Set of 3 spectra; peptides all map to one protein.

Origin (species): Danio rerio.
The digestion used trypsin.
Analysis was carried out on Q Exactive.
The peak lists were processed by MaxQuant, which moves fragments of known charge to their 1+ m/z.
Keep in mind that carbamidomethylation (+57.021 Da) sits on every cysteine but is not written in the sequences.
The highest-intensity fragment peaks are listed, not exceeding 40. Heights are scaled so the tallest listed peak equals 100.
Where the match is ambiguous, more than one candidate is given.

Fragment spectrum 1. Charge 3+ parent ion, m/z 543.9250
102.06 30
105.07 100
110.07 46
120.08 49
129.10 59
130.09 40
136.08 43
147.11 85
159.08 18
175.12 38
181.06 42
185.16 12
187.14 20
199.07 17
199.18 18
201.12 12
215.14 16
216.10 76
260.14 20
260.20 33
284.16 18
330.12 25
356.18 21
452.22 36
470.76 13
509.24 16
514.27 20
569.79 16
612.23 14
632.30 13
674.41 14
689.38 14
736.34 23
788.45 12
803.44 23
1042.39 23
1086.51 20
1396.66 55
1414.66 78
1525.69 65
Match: SQEEESHEATELLK
Confidence: 0.99
Peak labels:
147.11 → y1
1414.66 → y12
216.10 → b2
1525.69 → y13-NH3
129.10 → y1-H2O
1396.66 → y12-H2O
110.07 → imm. H
130.09 → y1-NH3
260.20 → y2
102.06 → imm. E
803.44 → y7
514.27 → y9++
187.14 → y3++
199.07 → b2-NH3
569.79 → y10-H2O++
674.41 → y6
470.76 → y8++

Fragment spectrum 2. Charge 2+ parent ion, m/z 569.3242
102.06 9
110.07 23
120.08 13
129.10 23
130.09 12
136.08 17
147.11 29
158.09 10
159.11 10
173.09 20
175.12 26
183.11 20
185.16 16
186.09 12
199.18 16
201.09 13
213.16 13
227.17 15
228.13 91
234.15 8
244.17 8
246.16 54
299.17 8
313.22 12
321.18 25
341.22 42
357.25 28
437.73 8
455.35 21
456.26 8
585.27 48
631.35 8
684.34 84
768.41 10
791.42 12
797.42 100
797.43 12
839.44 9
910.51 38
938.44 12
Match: GAVIIVSHDAR
Confidence: 0.99
Peak labels:
797.42 → y7
228.13 → b3
684.34 → y6
246.16 → y2
585.27 → y5
341.22 → b4
910.51 → y8
175.12 → y1
110.07 → imm. H
199.18 → internal-II-CO
185.16 → internal-VI-CO
227.17 → internal-II
213.16 → internal-VI
313.22 → a4
158.09 → y1-NH3

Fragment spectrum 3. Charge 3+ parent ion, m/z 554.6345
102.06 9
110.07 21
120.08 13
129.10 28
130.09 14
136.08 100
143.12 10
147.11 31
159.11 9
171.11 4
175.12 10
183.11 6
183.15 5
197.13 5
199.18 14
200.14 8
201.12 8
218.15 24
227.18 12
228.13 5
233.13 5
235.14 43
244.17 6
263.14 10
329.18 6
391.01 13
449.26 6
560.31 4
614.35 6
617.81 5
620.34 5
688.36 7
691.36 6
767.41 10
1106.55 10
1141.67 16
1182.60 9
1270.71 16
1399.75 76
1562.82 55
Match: VYEELRAIGAAAAEAK
Confidence: 0.99
Peak labels:
136.08 → imm. Y
1399.75 → y14
1562.82 → y15
235.14 → a2
147.11 → y1
129.10 → y1-H2O
218.15 → y2
1270.71 → y13
1141.67 → y12
130.09 → y1-NH3
143.12 → internal-IG-CO
263.14 → b2
102.06 → imm. E
200.14 → y2-H2O
201.12 → y2-NH3
688.36 → y8
329.18 → y3-H2O
171.11 → internal-IG
560.31 → y6

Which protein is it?
ATP-binding cassette sub-family F member 1 (abcf1, Q6NV15).

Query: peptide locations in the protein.
VYEELRAIGAAAAEAK (447-462), SQEEESHEATELLK (622-635), GAVIIVSHDAR (822-832).

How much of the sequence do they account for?
5% coverage, from 41 of 877 residues.